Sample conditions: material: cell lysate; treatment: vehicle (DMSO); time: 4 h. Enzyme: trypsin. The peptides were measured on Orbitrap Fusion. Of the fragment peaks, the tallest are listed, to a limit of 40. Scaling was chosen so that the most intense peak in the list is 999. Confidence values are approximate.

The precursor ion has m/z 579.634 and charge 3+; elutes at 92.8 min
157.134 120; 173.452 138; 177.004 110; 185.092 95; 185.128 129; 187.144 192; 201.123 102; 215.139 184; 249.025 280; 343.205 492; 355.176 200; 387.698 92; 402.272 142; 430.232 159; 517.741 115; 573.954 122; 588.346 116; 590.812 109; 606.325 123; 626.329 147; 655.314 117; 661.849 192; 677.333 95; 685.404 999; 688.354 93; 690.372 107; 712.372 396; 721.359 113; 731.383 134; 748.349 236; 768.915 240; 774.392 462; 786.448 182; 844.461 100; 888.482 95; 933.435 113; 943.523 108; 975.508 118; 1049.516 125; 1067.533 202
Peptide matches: {"SNKYIDETTPWALAK": "high"}
PTMs: none | Elemental formula: C79H121N19O25 | Theoretical neutral mass: 1735.8781 Da | Bonds covered: 6 of 14 | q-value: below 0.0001 | Protein: Methionine--tRNA ligase (metG, C0CV54) | Protein positions: 425-439 | Organism: [Clostridium] asparagiforme | Neutral mass: 1735.880 Da | Order not shown by the fragments: S1-I5, E7-T8, A12-K15
Identified fragments:
157.134 120 n/a; 173.452 138 n/a; 177.004 110 n/a; 185.092 95 n/a; 185.128 129 n/a; 187.144 192 n/a; 201.123 102 y_2-NH3; 215.139 184 n/a; 249.025 280 n/a; 343.205 492 y_6^2+; 355.176 200 int(PWA); 387.698 92 n/a; 402.272 142 y_4; 430.232 159 n/a; 517.741 115 b_9-H2O^2+; 573.954 122 p-NH3^3+; 588.346 116 y_5; 590.812 109 n/a; 606.325 123 b_5; 626.329 147 n/a; 655.314 117 n/a; 661.849 192 n/a; 677.333 95 n/a; 685.404 999 y_6; 688.354 93 n/a; 690.372 107 n/a; 712.372 396 n/a; 721.359 113 b_6; 731.383 134 n/a; 748.349 236 n/a; 768.915 240 n/a; 774.392 462 n/a; 786.448 182 y_7; 844.461 100 n/a; 888.482 95 n/a; 933.435 113 b_8-H2O; 943.523 108 n/a; 975.508 118 n/a; 1049.516 125 n/a; 1067.533 202 n/a